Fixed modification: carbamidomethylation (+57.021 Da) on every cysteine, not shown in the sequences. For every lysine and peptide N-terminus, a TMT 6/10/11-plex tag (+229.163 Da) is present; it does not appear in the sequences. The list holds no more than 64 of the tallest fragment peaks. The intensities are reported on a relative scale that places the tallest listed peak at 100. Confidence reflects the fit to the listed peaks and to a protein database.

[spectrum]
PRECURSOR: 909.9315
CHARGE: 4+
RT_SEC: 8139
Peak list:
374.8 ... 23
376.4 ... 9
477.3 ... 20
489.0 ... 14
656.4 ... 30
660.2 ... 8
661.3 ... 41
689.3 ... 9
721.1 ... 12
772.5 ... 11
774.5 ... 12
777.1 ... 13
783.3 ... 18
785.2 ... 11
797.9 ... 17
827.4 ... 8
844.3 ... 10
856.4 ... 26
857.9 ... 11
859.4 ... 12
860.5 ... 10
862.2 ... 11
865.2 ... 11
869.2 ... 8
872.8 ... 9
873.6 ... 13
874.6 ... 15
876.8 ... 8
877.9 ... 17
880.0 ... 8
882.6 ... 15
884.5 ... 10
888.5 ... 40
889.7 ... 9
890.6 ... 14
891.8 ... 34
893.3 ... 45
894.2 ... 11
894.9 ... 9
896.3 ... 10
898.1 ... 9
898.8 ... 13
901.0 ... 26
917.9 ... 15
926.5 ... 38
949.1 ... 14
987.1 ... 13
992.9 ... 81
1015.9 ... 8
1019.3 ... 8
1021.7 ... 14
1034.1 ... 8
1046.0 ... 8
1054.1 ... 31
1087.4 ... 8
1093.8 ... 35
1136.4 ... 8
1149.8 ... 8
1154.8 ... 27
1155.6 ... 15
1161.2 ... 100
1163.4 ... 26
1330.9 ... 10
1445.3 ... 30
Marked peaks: no assignments
Peptide call: unidentified
Precursor neutral mass: 3635.697 Da

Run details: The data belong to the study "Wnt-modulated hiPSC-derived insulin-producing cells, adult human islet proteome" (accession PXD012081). Sample from Homo sapiens. Sample conditions: run type: fraction series; material: hiPSC-derived pancreatic endocrine cells and adult pancreatic islets (mixed in TMT pool); extract: basic pH reversed-phase peptide fraction. Protease for the digest: trypsin. Instrument: Orbitrap Fusion (fragmentation by CID). Fragment tolerance: 0.5 m/z.